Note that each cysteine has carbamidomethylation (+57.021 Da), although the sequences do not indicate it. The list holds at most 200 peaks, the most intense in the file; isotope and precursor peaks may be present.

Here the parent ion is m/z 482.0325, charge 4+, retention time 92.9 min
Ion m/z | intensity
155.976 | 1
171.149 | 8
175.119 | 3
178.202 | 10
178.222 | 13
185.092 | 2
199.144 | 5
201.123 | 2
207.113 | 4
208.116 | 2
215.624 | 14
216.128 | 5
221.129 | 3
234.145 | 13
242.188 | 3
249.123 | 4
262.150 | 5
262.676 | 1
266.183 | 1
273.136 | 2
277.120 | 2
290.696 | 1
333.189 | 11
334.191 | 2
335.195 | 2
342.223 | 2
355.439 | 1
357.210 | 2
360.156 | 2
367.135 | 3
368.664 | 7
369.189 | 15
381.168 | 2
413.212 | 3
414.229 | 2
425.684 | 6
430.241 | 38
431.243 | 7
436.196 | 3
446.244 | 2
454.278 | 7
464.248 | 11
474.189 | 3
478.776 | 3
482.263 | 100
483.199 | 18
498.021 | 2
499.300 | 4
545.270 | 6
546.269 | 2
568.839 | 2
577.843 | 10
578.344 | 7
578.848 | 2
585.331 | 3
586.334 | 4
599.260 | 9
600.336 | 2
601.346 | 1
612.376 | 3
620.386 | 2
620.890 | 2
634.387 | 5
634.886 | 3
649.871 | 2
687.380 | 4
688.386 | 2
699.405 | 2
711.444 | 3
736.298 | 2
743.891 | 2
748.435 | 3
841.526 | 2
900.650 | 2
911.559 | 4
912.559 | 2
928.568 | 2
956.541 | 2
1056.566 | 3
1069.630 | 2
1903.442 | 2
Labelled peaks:
- 171.15: a2
- 175.12: y1
- 199.14: b2
- 201.12: internal SL
- 207.11: y4-NH3^2
- 215.62: y4^2
- 216.13: y4^2 M+1
- 242.19: internal LK
- 262.15: y2
- 273.14: y5^2
- 333.19: y3
- 334.19: y3 M+1
- 413.21: y4-NH3
- 430.24: y4
- 431.24: y4 M+1
- 499.30: b14^3
- 545.27: y5
- 546.27: y5 M+1
- 568.84: b11-H2O^2
- 577.84: b11^2
- 578.34: b11^2 M+1
- 578.85: b11^2 M+2
- 612.38: b6
- 634.39: b12^2
- 634.89: b12^2 M+1
- 711.44: b7
- 748.44: b14^2
- 911.56: b9
- 912.56: b9 M+1
Possible identities:
1. VVLKGDVSLKDIIDPASR (99%)
Modified residues: none
Molecular formula: C85H149N23O27
Precursor mass error: +0.8 ppm
Intensity explained: 36%
Cleavages seen: 11 of 17
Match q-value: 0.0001
Observed mass: 1924.101 Da
Residues whose order the peaks leave open: L3-D6, S8-L9, K10-D11

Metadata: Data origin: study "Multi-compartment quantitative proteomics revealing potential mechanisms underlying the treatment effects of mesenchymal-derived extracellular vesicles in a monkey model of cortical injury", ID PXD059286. Source species: Macaca mulatta. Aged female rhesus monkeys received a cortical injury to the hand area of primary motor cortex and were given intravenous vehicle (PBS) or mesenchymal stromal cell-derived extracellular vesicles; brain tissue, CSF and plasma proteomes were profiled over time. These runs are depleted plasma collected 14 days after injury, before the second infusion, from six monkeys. Recorded for this sample: material: depleted plasma; health: cortical injury of primary motor cortex; time: 14 days after injury (before second infusion). For digestion, trypsin was used. Precursors were fragmented using HCD; instrument: Orbitrap Fusion Lumos.